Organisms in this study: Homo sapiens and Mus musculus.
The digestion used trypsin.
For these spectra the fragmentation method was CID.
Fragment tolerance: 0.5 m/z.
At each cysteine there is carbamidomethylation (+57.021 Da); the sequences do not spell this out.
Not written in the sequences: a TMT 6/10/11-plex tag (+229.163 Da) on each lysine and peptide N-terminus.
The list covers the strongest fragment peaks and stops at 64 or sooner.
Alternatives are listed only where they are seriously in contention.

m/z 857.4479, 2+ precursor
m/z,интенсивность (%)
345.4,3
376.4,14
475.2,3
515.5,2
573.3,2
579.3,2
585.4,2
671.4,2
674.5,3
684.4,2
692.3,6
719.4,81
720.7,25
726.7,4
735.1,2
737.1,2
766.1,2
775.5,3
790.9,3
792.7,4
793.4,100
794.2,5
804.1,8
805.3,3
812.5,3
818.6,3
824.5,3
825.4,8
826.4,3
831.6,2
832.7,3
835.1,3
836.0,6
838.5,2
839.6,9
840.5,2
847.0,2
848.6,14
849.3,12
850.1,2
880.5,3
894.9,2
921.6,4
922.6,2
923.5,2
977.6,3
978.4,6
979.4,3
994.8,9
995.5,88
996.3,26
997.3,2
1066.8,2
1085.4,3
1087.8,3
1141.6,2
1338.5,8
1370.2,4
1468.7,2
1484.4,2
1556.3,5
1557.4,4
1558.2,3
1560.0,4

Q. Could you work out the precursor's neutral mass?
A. With 1.00728 as the proton mass, (m/z − 1.00728) × 2 = 1712.881 Da.

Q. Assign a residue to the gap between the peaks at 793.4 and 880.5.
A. The gap comes to 87.1. The residue that fits is serine (S), residue mass 87.0.

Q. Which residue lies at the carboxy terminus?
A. K (lysine).

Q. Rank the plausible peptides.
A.
* DNNGYSDPFVK | 99%

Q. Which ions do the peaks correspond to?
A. 376.4 y1, 475.2 y2, 573.3 b3, 719.4 y4, 775.5 b5-H2O, 793.4 b5, 794.2 b5 M+1, 848.6 prec-H2O++, 880.5 b6, 921.6 y6, 922.6 y6 M+1, 977.6 b7-H2O, 978.4 b7-NH3, 979.4 b7-NH3 M+1, 995.5 b7, 996.3 b7 M+1, 1141.6 y8, 1338.5 b10

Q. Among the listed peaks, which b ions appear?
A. b3, b5, b6, b7 and b10.

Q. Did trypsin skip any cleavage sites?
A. None present.